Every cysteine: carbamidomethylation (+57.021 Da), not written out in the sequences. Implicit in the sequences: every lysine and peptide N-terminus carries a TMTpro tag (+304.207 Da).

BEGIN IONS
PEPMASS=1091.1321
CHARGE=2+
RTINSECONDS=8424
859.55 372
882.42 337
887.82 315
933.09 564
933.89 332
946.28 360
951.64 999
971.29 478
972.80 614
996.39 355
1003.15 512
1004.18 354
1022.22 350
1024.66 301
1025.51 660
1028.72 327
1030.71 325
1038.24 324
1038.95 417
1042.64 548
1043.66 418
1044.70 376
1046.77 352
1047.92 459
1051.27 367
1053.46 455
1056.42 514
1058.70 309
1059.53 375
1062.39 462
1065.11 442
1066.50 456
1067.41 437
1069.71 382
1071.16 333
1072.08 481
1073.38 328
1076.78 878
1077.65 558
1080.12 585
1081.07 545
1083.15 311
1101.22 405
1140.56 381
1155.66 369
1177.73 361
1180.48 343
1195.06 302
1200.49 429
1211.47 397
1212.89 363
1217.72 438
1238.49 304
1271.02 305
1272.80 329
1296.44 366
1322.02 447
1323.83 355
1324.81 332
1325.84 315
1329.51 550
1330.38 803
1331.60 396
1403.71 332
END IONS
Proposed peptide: AQLQILANMDSQLK - moderate
Precursor neutral mass: 2180.250 Da
Peak labels: y6 = 1025.51; b7 = 1042.64; b7 M+1 = 1043.66; y9 = 1323.83; y9 M+1 = 1324.81

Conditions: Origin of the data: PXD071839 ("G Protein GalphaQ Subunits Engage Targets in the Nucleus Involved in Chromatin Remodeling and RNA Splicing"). organism=Homo sapiens. The sample: strain: HEK293A; material: cells; extract: streptavidin pulldown of biotinylated proteins; multiplexed conditions: Galphaq(Q209L)-TurboID, Galphaq(wild type)-TurboID, TurboID-CaaX control. The proteins underwent trypsin digestion. Spectra were recorded on Orbitrap Fusion using CID fragmentation. Fragment tolerance: 0.5 m/z.